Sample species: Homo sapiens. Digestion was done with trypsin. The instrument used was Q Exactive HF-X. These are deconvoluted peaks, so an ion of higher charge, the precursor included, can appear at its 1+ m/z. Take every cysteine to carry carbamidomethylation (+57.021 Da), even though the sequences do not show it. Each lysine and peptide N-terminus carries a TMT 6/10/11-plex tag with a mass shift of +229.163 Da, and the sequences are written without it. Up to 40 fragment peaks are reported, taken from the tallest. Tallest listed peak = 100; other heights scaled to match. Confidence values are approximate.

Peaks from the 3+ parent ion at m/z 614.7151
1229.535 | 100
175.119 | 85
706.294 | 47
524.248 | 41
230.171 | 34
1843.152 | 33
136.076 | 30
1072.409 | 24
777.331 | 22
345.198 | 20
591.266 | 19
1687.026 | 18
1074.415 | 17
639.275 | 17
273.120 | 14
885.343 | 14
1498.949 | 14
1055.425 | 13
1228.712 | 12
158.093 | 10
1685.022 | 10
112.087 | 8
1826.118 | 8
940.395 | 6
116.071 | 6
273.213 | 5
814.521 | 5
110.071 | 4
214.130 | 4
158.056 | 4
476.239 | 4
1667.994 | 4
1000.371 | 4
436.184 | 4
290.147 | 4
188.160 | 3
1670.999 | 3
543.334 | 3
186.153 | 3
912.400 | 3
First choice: DKPHNIFKR (confidence 90%)
PTMs: only the fixed ones
Monoisotopic mass: 1841.1244 Da
Precursor error: -0.5 ppm
Protein match: DnaJ homolog subfamily B member 1 (DNAJB1, P25685)
Position in protein: 241-249
Taxon: Homo sapiens
Neutral mass: 1841.123 Da
Ion assignments: 175.119 -> y1 | 345.198 -> b1 | 1667.994 -> b8 | 158.093 -> y1-NH3 | 110.071 -> immonium H | 112.087 -> immonium R-NH3 | 230.171 -> tag ion